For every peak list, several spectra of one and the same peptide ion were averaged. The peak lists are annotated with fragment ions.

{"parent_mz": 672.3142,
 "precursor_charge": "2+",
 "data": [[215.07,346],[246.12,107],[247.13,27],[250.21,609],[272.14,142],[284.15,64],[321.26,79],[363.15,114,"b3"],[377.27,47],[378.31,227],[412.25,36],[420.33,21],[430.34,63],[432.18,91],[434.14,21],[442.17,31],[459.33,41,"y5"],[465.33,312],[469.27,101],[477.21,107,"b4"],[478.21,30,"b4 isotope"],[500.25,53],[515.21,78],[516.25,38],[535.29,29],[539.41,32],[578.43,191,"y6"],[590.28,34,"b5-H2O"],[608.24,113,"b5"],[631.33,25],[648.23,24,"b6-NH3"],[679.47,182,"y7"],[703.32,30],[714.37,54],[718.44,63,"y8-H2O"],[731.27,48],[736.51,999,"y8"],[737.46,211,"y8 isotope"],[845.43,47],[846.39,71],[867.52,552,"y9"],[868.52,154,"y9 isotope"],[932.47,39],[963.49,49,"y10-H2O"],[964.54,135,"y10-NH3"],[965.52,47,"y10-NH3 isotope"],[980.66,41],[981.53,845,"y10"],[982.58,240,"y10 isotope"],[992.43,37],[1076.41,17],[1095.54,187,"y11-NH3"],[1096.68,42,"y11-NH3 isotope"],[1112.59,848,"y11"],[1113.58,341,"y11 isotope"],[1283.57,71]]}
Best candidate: AC(+57.02)MNMGTL(+6.02)SGAPK (confident)
Elemental formula: C47[13C]6H92N16O18S3
Monoisotopic mass: 1342.6139 Da
Matched intensity: 65%
Cleavages seen: 7 of 12
From protein: Anthranilate synthase component 1 (trpE, P00895)
Taxon: Escherichia coli

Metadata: Source organism: Escherichia coli. For these spectra the fragmentation method was HCD. MS2 resolution: low (0.5 m/z tolerance).